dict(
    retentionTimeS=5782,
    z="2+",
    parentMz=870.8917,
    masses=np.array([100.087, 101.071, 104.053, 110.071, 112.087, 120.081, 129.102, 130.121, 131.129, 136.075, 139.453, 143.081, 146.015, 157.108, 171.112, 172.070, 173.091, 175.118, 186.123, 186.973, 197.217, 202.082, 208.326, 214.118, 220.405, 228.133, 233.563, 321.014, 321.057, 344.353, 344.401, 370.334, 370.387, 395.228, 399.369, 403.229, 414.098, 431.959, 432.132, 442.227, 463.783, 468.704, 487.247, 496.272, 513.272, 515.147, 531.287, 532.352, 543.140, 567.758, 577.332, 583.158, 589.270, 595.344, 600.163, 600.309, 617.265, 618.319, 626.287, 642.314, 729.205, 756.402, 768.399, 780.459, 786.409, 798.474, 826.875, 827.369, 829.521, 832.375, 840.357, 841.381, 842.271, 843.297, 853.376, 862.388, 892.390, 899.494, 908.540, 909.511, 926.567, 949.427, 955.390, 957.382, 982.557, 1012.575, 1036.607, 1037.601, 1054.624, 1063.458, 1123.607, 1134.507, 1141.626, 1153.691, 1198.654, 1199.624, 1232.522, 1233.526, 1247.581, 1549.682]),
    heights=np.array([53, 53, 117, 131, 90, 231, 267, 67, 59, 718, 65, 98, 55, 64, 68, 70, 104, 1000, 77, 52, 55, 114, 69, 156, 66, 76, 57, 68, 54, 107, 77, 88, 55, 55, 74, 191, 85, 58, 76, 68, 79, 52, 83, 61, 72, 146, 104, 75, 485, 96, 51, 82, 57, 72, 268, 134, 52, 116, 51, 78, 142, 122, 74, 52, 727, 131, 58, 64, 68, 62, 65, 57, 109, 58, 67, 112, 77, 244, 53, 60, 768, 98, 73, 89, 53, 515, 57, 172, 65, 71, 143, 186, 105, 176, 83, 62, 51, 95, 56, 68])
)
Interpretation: AAAFEGELIPASQIDR with an iron(III) ion in place of three protons (+52.911 Da); the site is not settled
Assignment confidence: probable, 90%
Source protein: Large ribosomal subunit protein uL10 (rplJ, P0A7J5)
Peak identities: 101.071 Q immonium, 112.087 R-NH3 immonium, 120.081 F immonium, 143.081 b2, 157.108 y1-H2O, 175.118 y1, 186.123 a3, 214.118 b3, 403.229 y3, 513.272 y4-H2O, 515.147 a5, 531.287 y4, 543.140 b5, 600.163 b6, 600.309 y5-H2O, 618.319 y5, 729.205 b7, 768.399 y7-H2O, 786.409 y7, 899.494 y8, 1012.575 y9, 1123.607 y10-H2O, 1141.626 y10

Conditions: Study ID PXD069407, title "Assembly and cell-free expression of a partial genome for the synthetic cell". A multicistronic plasmid carrying several genes relevant to a synthetic cell, forming a partial minimal genome, was expressed in the recombinant PURE cell-free system. Protein cleavage by trypsin. Analysis was carried out on Q Exactive.